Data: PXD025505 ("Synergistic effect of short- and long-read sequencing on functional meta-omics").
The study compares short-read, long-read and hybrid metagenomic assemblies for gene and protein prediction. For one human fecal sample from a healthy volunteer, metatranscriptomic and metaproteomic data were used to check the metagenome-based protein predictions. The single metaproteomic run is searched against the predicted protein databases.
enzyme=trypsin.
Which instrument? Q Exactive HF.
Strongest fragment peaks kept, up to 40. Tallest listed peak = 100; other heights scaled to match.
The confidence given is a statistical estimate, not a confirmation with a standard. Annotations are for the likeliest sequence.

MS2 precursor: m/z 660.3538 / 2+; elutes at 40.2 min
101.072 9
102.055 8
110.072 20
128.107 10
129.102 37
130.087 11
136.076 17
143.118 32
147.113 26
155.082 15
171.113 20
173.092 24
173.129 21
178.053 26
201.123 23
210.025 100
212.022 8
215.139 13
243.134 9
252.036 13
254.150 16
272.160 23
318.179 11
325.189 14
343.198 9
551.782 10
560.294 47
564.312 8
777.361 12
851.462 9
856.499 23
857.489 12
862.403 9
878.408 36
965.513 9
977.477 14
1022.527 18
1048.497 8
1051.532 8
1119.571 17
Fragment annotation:
* 560.294 = y11(2+)
* 129.102 = y1-H2O
* 147.113 = y1
* 201.123 = b2
* 173.129 = a2
* 1022.527 = y10
* 1119.571 = y11
* 130.087 = y1-NH3
* 318.179 = y3
* 551.782 = y11-NH3(2+)
* 965.513 = y9
* 851.462 = y8
* 564.312 = y5
Candidate: VTPGNSSIFVGNK - 99%
Theoretical neutral mass: 1318.6881 Da
Error: +3.7 ppm
Backbone bonds with an ion: 7 of 12
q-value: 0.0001
Neutral mass: 1318.693 Da
Stretches of unproven order: V1-T2, S6-I8, F9-V10, G11-N12